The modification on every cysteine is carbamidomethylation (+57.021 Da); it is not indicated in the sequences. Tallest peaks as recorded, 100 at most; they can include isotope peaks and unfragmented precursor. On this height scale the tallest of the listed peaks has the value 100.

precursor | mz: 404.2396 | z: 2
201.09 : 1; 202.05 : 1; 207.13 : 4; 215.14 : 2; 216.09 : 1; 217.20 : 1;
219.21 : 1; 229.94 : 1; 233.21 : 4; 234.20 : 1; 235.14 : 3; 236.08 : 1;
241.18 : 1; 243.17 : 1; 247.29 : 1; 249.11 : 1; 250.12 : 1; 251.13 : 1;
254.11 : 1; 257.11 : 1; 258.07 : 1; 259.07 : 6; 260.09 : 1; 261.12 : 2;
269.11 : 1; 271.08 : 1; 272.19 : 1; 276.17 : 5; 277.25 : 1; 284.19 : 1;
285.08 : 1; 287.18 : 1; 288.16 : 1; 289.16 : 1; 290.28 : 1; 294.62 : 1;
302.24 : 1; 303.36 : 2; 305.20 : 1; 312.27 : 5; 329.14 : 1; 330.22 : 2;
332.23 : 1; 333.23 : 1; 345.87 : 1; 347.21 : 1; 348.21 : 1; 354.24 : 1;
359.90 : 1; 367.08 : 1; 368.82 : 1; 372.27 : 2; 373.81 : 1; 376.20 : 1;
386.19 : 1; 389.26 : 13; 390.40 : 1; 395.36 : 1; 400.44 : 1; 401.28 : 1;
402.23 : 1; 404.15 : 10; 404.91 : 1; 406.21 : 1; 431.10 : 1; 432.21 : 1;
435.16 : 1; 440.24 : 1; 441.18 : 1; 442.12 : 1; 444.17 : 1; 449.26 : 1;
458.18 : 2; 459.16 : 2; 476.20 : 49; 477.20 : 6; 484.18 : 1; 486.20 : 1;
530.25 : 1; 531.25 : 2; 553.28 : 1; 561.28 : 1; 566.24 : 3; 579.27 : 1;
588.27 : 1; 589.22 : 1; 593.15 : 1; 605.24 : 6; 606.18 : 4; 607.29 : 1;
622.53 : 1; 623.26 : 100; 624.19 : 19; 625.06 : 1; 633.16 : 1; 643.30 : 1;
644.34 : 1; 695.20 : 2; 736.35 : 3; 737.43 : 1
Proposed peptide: ALFSLTR
Confidence: 0.99
Mods: none
Elemental formula: C37H62N10O10
Precursor mass error: -0.5 ppm
Intensity explained: 71%
Backbone bonds with an ion: 5 of 6
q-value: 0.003
Species: Bacillus subtilis
Measured neutral mass: 806.465 Da
Residues whose order the peaks leave open: T6-R7
Fragment ions: 259.07 y2-NH3, 276.17 y2, 312.27 y5 2+, 389.26 y3, 390.40 y3 iso1, 458.18 y4-H2O, 476.20 y4, 477.20 y4 iso1, 605.24 y5-H2O, 623.26 y5, 624.19 y5 iso1, 736.35 y6, 737.43 y6 iso1

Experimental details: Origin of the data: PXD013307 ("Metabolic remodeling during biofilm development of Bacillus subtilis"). Material from Bacillus subtilis subsp. subtilis NCIB 3610 = ATCC 6051 = DSM 10 was analysed. Recorded for this sample: strain: NCIB 3610; material: pellicle biofilm cells; time: 32 h. The digestion used trypsin. Spectra were acquired by HCD fragmentation. Fragment tolerance: 0.5 m/z.